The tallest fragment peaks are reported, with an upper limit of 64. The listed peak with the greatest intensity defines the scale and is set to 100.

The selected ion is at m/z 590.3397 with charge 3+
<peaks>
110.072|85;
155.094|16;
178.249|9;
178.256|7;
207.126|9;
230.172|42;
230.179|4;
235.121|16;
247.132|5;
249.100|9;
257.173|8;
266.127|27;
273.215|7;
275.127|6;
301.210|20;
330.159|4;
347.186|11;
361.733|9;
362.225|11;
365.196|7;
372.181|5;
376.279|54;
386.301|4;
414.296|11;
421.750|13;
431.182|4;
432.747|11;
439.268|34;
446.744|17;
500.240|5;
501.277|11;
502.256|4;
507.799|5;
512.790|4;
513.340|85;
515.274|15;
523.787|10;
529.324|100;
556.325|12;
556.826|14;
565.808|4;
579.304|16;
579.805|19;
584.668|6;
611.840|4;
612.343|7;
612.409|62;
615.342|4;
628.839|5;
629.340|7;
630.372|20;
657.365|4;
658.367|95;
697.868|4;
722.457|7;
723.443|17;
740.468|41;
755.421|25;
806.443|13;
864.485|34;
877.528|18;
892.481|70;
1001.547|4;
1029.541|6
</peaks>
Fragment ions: 376.279 = y1 +K[TMT6plex]; 513.340 = y2 +H; 257.173 = y2²⁺; 612.409 = y3 +V; 740.468 = y4 +Q; 877.528 = y5 +H; 439.268 = y5²⁺; 507.799 = y6²⁺ +H; 556.325 = y7²⁺ +P; 301.210 = b1 +[TMT6plex]-A; 414.296 = b2 +L; 529.324 = b3 +D; 658.367 = b4 +E; 755.421 = b5 +P; 892.481 = b6 +H; 446.744 = b6²⁺; 1029.541 = b7 +H; 515.274 = b7²⁺; 579.304 = b8²⁺ +Q; 628.839 = b9²⁺ +V; 722.457 = y4-H2O; 723.443 = y4-NH3; 362.225 = y4-NH3²⁺; 611.840 = y8-H2O²⁺; 273.215 = a1; 386.301 = a2; 630.372 = a4; 864.485 = a6; 1001.547 = a7; 584.668 = prec-NH3³⁺; 207.126 = int. PH-CO; 235.121 = int. PH; 247.132 = int. HH-CO; 266.127 = int. HQ; 275.127 = int. HH; 365.196 = int. HQV; 372.181 = int. PHH; 500.240 = int. PHHQ; 502.256 = int. HHQV; 110.072 = imm(H); 230.172 = tag ion; 556.826 = y7²⁺ iso1; 579.805 = b8²⁺ iso1
Sequence: [TMT6plex]-ALDEPHHQVHK[TMT6plex]
Probability: 99%
PTMs: a TMT 6/10/11-plex tag on the N-terminus and a TMT 6/10/11-plex tag on K11 | Monoisotopic mass: 1767.9786 Da | Error: +10.5 ppm | Matched intensity: 86% | Observed mass: 1767.997 Da

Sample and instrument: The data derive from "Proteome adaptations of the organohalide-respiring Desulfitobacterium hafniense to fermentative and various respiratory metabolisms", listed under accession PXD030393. The sample originates from Desulfitobacterium hafniense DCB-2. Experimental condition: strain: DCB-2; material: cells; extract: OFF-Gel peptide fraction; fraction: 08. Proteins were digested with trypsin. Peptides were fragmented with HCD and the spectra were recorded on Orbitrap Fusion Lumos.